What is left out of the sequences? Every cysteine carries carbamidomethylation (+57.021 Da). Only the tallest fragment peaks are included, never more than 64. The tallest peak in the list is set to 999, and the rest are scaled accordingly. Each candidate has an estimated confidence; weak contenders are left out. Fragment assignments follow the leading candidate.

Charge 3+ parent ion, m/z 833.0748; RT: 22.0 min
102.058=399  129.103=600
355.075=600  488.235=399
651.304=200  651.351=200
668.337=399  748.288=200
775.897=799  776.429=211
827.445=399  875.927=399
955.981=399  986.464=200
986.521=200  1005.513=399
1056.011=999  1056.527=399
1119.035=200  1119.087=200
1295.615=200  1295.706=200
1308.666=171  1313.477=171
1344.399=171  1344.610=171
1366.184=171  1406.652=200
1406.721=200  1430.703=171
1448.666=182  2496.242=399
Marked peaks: 1056.01 [y19++], 129.10 [y1-H2O], 488.24 [b5], 955.98 [y17++], 1005.51 [y18++], 651.35 [y6], 1344.61 [b13-H2O]
Proposed sequence: TDGITVM[Oxidation]GDDVEIKNEIYVNGAK (uncertain)
Neutral mass: 2496.203 Da

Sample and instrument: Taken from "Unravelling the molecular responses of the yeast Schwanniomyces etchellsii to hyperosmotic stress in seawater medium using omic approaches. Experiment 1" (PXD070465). Sample details: organism: Schwanniomyces etchellsii; strain: CECT 11406; material: yeast cells. Proteolytic enzyme: trypsin. The mass spectrometer used for acquisition was TripleTOF 6600+.